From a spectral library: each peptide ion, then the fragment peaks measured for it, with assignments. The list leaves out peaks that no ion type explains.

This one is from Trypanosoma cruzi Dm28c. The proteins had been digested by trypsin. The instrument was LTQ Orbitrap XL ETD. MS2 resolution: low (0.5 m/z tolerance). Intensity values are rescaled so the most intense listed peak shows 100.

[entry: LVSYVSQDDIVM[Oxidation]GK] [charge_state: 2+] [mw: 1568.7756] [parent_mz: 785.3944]
351.21, Intensität 22 [y(3)]
445.38, Intensität 24 [b(4)-H2O]
563.36, Intensität 35 [y(5)]
631.36, Intensität 59 [b(6)-H2O]
649.20, Intensität 25 [b(6)]
1008.49, Intensität 100 [y(9)]
1009.56, Intensität 64 [y(9) M+1]
1107.66, Intensität 22 [y(10)]
1270.64, Intensität 20 [y(11)]
Reliability: 99%

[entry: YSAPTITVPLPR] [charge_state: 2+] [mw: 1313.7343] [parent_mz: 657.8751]
233.08, Intensität 14 [b(2)-H2O]
304.17, Intensität 13 [b(3)-H2O]
398.28, Intensität 11 [y(7)^2]
465.27, Intensität 11 [y(4)-NH3]
482.34, Intensität 83 [y(4)]
483.29, Intensität 26 [y(4) M+1]
497.49, Intensität 100 [y(9)^2]
502.26, Intensität 15 [b(5)-H2O]
532.95, Intensität 45 [y(10)^2]
581.25, Intensität 48 [y(5)]
615.38, Intensität 26 [b(6)-H2O]
616.45, Intensität 12 [b(6)-H2O M+1]
682.50, Intensität 85 [y(6)]
683.49, Intensität 23 [y(6) M+1]
795.66, Intensität 22 [y(7)]
815.51, Intensität 15 [b(8)-H2O]
896.68, Intensität 13 [y(8)]
993.65, Intensität 46 [y(9)]
994.63, Intensität 20 [y(9) M+1]
Reliability: 99%